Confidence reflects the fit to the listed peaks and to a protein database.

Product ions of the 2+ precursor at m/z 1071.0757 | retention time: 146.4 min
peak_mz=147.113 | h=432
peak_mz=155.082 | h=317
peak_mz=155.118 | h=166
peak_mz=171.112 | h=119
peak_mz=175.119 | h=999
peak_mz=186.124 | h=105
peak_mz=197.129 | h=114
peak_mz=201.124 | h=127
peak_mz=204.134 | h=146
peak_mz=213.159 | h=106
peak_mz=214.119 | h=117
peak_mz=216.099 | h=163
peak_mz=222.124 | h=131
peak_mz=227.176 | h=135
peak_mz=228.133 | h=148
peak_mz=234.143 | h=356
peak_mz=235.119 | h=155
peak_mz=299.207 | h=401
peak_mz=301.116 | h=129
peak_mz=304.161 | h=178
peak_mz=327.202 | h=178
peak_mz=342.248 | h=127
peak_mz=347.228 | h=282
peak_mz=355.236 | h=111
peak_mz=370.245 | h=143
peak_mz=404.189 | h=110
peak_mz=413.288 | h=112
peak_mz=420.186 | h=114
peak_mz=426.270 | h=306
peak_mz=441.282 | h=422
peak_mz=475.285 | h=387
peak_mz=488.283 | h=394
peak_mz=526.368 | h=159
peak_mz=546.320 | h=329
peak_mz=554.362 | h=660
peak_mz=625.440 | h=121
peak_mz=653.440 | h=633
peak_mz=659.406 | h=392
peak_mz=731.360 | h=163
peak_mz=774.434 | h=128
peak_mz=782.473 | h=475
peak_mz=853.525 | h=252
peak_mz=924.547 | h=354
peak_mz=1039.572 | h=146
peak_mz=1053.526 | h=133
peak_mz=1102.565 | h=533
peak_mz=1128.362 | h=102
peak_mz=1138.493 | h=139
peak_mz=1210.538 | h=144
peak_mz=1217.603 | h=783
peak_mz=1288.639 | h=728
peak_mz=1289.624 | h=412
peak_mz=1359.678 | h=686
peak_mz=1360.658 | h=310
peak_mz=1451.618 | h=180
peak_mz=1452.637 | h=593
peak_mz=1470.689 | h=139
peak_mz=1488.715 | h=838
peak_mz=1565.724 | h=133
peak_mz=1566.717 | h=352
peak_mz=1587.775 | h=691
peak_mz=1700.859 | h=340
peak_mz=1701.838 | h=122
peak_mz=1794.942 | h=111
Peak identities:
* 147.113 = y1 +K
* 234.143 = y2 +S
* 347.228 = y3 +L
* 475.285 = y5 +GA
* 546.320 = y6 +A
* 659.406 = y7 +L
* 774.434 = y8 +D
* 1102.565 = y11 +NVD
* 1217.603 = y12 +N[Deamidated]
* 1288.639 = y13 +A
* 1359.678 = y14 +A
* 1488.715 = y15 +E
* 1587.775 = y16 +V
* 1700.859 = y17 +L
* 299.207 = b3 +KVA
* 370.245 = b4 +A
* 441.282 = b5 +A
* 554.362 = b6 +L
* 653.440 = b7 +V
* 782.473 = b8 +E
* 853.525 = b9 +A
* 924.547 = b10 +A
* 1039.572 = b11 +N[Deamidated]
* 1794.942 = b19
* 1470.689 = y15-H2O
* 342.248 = a4
* 413.288 = a5
* 526.368 = a6
* 625.440 = a7
* 171.112 = int VA
* 186.124 = int NV-CO
* 201.124 = int LS
* 213.159 = int LV
* 214.119 = int NV
* 301.116 = int AN[Deamidated]N
* 327.202 = int AAAL
Assignment: KVAAALVEAAN[Deamidated]NVDDLAGALSK (confident)
Elemental formula: C92H157N25O33
Monoisotopic mass: 2140.1376 Da
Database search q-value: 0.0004
Precursor neutral mass: 2140.137 Da
Residues the ladder does not order: K1-A3, N12-D14, G18-A19

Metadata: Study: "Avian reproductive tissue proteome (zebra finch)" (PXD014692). The sample was sourced from Taeniopygia guttata. Recorded for this sample: run type: fraction series; extract: RIPA buffer protein extract, SDS-PAGE in-gel tryptic digest. Digestion: trypsin. Instrument: Q Exactive, HCD.